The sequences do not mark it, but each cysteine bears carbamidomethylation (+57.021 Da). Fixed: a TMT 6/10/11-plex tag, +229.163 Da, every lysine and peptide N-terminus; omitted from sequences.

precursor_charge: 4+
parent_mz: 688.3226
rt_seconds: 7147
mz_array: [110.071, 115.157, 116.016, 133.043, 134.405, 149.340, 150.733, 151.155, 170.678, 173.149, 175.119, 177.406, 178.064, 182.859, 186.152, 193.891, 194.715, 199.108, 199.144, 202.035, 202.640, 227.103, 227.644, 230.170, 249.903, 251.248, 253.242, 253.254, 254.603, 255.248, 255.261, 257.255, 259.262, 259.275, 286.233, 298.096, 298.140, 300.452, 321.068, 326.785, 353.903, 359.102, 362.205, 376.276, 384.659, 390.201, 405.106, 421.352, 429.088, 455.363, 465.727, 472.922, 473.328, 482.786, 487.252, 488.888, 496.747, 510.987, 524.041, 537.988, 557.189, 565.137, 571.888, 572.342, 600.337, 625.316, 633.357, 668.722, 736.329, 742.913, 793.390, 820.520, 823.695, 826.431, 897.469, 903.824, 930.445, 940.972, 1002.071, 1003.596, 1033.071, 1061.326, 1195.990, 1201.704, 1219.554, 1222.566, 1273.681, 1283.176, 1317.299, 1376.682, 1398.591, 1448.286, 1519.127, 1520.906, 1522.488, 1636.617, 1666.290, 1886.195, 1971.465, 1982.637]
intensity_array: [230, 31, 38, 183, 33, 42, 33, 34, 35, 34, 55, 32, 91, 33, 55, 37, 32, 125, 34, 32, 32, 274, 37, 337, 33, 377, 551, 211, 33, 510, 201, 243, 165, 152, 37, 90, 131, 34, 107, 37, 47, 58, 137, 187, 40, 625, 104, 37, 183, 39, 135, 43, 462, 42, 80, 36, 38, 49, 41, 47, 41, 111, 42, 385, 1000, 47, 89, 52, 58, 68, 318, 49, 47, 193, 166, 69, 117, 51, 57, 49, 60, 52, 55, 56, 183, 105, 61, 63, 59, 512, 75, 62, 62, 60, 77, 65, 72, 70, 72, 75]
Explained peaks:
110.071 imm. H
133.043 imm. C(cam)
230.170 tag ion
298.140 internal-PEA
362.205 a1
376.276 y1
390.201 b1
405.106 internal-CED
465.727 y5 2+
473.328 y2
487.252 b2
565.137 internal-CCED
572.342 a3
600.337 b3
633.357 y3
793.390 y4
826.431 b5
897.469 b6
930.445 y5
First choice: CPLPEAVCCEDFIHCCPK (99%)
PTMs: only the fixed ones
Theoretical neutral mass: 2749.2560 Da
Backbone bonds with an ion: 10 of 17
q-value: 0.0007
Protein match: Granulins domain-containing protein (A0A3Q2D378)
Precursor neutral mass: 2749.261 Da
Residues the ladder does not order: P4-E5, V7-I13

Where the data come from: Species sampled: Cyprinodon variegatus. Recorded for this sample: run type: fraction series; material: liver; sex: male; TMT mix: 5 ethinyl estradiol 100 ng/L pools and 5 solvent control (DMSO) pools; time: 7 days exposure. Enzyme: trypsin. Spectra were acquired on LTQ Orbitrap Elite.